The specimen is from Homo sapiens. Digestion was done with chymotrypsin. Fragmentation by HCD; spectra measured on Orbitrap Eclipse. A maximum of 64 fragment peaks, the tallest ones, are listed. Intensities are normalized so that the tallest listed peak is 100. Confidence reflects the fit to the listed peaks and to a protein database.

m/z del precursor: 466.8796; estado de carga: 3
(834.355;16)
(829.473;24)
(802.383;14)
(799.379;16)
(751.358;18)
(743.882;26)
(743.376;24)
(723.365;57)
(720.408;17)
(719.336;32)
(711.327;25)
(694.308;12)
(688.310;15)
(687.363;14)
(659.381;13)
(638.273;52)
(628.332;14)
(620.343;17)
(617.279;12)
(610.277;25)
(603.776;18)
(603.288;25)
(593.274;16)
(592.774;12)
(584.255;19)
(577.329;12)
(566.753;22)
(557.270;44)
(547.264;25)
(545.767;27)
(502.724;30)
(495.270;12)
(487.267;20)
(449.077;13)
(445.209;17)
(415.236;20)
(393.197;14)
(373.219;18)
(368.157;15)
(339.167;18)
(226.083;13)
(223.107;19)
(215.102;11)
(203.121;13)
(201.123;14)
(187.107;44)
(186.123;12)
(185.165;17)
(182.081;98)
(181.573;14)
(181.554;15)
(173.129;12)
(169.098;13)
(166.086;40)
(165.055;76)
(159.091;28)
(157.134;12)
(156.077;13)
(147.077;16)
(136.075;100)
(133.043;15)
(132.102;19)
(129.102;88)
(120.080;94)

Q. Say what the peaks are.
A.
166.09 y1 +F
711.33 y5
592.77 y9++
215.10 b2 +DV
557.27 b5 +REG
688.31 b6 +M
502.72 b8++ +C(+57.02)R
566.75 b9++ +Q
617.28 b10++ +T
694.31 y5-NH3
584.26 y9-NH3++
187.11 a2
120.08 F immonium
133.04 C(cam) immonium
593.27 y9++ isotope

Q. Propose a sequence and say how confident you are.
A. DVREGMC(+57.02)RQTF - confident

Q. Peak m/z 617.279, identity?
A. m/z 617.279 = b10++; the first 10 residues (DVREGMCRQT), charge 2+.

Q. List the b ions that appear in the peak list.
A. b2, b5, b6, b8, b9 and b10.

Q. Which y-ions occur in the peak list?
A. y1, y5 and y9.